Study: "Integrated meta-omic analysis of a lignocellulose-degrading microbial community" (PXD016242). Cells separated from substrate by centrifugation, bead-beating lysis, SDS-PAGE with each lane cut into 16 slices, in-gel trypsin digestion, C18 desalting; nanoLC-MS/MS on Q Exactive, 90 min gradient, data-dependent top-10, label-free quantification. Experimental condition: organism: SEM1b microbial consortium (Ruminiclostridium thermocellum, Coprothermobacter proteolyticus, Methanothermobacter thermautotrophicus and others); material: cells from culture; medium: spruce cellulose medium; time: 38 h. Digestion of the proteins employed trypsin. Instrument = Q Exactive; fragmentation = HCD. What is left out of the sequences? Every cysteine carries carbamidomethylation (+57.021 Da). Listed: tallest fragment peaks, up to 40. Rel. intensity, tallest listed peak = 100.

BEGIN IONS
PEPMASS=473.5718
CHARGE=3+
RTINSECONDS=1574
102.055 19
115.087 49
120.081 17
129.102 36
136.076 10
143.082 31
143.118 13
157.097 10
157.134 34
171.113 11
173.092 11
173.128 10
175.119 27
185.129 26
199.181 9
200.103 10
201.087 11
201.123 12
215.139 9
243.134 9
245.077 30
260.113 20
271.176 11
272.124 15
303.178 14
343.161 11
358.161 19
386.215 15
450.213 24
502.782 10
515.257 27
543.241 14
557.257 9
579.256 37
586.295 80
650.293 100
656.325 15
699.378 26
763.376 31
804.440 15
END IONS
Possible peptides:
1. AAGVDELIAEM(ox)QR - 0.99
PTMs: oxidation on M11 | Intensity explained: 64% | Cleavages seen: 9 of 12 | Protein match: Extracellular solute-binding protein family 1 (Cst_c26520, L7VS50) | Position in protein: 485-497 | Species: Thermoclostridium stercorarium | Observed mass: 1417.694 Da
Identified fragments: 102.055 is imm. E | 115.087 is a2 | 143.082 is b2 | 175.119 is y1 | 200.103 is b3 | 272.124 is int(GVD) | 303.178 is y2 | 343.161 is int(AGVD) | 358.161 is int(DEL) | 386.215 is y3-CH4SO | 450.213 is y3 | 515.257 is y4-CH4SO | 543.241 is b6 | 579.256 is y4 | 586.295 is y5-CH4SO | 650.293 is y5 | 656.325 is b7 | 699.378 is y6-CH4SO | 763.376 is y6